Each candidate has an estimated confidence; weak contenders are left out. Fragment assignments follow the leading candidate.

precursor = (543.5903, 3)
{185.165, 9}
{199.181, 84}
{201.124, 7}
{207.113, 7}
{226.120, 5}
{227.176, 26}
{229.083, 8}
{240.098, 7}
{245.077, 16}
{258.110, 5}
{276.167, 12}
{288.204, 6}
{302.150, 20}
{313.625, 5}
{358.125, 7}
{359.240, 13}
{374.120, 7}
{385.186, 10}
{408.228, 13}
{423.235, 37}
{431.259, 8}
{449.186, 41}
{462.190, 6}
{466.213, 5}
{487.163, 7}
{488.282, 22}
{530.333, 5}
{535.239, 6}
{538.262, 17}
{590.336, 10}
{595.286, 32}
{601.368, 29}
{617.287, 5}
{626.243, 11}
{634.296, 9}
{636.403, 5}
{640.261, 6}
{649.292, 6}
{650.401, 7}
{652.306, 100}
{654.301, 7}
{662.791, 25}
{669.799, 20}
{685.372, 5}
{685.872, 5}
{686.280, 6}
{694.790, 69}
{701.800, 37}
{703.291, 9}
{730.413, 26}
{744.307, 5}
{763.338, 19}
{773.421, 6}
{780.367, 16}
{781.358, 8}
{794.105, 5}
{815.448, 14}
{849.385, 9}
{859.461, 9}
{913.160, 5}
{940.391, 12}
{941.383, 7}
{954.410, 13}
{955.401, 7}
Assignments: 276.167 -> y2+ +TR | 423.235 -> y3+ +F | 538.262 -> y4+ +D | 595.286 -> y5+ +G | 652.306 -> y6+ +G | 780.367 -> y7+ +Q | 954.410 -> y8+ +C[Propionamide] | 701.800 -> y12++ | 227.176 -> b2+ +II | 634.296 -> y6-H2O+ | 763.338 -> y7-NH3+ | 669.799 -> y12-CH4SO++ | 199.181 -> a2+ | 302.150 -> internal PGF | 449.186 -> internal PGFM[Oxidation]
Shortlist: {"IIPGFM[Oxidation]C[Propionamide]QGGDFTR": "moderate", "IIP[Oxidation]GFMC[Propionamide]QGGDFTR": "very weak"}

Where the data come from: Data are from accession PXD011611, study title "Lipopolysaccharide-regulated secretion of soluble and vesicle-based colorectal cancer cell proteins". Sample origin: Homo sapiens. Sample details: health: colorectal cancer. Digest: trypsin. The spectra come from Q Exactive, and fragmentation was by HCD.